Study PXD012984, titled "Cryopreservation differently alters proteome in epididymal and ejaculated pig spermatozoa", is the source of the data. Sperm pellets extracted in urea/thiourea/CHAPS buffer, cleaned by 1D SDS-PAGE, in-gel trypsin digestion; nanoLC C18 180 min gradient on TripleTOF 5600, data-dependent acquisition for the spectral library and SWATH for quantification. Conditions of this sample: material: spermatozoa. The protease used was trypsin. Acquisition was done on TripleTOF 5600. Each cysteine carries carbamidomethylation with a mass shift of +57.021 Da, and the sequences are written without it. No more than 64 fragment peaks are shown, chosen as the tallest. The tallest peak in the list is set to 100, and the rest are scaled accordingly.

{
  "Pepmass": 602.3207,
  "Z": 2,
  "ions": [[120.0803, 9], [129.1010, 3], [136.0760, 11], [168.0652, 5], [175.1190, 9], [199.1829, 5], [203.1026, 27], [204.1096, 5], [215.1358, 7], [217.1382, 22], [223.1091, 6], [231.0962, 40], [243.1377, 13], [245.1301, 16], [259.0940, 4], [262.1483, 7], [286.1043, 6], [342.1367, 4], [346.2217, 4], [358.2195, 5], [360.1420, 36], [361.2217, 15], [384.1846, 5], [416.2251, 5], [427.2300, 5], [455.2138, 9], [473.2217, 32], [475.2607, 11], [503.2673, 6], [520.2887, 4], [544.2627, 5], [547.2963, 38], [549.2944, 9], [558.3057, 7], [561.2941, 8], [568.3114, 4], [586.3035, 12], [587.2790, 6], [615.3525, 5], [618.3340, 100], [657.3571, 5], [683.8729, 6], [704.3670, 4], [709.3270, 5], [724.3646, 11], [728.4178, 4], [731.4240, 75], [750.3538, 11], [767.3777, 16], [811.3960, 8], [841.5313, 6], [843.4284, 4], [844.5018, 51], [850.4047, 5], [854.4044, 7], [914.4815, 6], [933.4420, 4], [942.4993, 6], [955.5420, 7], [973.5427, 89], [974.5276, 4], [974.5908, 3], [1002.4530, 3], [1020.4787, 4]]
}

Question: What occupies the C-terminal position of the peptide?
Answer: Arginine, i.e. R.

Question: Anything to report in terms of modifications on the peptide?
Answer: None.

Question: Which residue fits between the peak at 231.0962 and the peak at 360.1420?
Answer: The difference is 129.0458, which corresponds to glutamate (E), residue mass 129.0426.

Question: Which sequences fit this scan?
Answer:
- TEELIAWVSR [99%]

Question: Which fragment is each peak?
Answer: 175.1190 y1; 262.1483 y2; 361.2217 y3; 547.2963 y4; 618.3340 y5; 731.4240 y6; 844.5018 y7; 973.5427 y8; 231.0962 b2; 360.1420 b3; 473.2217 b4; 586.3035 b5; 657.3571 b6; 843.4284 b7; 942.4993 b8; 955.5420 y8-H2O; 455.2138 b4-H2O; 203.1026 a2; 259.0940 internal-EE

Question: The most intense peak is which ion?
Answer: It is y5 at m/z 618.3340: the last 5 residues (AWVSR), charge 1+.

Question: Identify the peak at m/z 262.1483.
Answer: The signal at m/z 262.1483 corresponds to y2, namely the last 2 residues (SR), charge 1+.

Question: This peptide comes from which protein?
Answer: Fumarylacetoacetate hydrolase domain-containing protein 2 (FAHD2A, A0A8D0XGB3), residues 255 to 264; the same sequence is also encoded elsewhere (other genes: 26).

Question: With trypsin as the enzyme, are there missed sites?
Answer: There are none.